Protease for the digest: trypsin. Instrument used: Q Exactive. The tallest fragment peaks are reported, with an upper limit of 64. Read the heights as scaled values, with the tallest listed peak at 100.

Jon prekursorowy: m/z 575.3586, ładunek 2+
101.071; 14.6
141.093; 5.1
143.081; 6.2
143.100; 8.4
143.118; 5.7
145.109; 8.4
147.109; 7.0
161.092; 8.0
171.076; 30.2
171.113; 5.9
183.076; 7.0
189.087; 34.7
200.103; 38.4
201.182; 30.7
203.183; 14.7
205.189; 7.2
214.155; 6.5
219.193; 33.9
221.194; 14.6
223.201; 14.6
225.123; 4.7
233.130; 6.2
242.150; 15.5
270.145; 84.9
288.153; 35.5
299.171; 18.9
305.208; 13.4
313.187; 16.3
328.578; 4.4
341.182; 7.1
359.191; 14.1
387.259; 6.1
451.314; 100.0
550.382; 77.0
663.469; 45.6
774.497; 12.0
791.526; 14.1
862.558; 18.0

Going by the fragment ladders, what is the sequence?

The precursor appears at m/z 575.3586 with charge 2+; its neutral mass is 1148.703 Da.

y series, read from the C-terminus, starting from water plus a proton (19.018):
y1 451.314: +432.296 = K(+304.21)
y2 550.382: +99.068 = V
y3 663.469: +113.087 = L/I
y4 791.526: +128.057 = Q
y5 862.558: +71.032 = A
End of the y ladder to MH+: 287.15 = perhaps M + R (order unknown)

b series | from N-terminus | start H+ (1.007):
b2 189.087: +188.080 = perhaps G + M, or S + T (order unknown)
b3 288.153: +99.066 = V
b4 359.191: +71.038 = A

Putting the steps together: <gap 188.080>VAQLVK[iTRAQ8plex]. This is not a full sequence. L stands for leucine or isoleucine, which have the same mass.

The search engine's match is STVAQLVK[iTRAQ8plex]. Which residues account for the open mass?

The gap of 188.080 is ST, calculated 188.080.
Its calculated mass is 1148.707 Da, and the precursor gives 1148.703.

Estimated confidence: high
Ions assigned: {"imm(Q)": 101.071, "internal VA-CO": 143.118, "a2": 161.092, "b2-H2O": 171.076, "internal VA": 171.113, "b2": 189.087, "internal AQ": 200.103, "internal QL-CO": 214.155, "internal QL": 242.150, "b3-H2O": 270.145, "b3": 288.153, "internal VAQ": 299.171, "internal AQL": 313.187, "b4-H2O": 341.182, "b4": 359.191, "y1": 451.314, "y2": 550.382, "y3": 663.469, "y4-NH3": 774.497, "y4": 791.526, "y5": 862.558}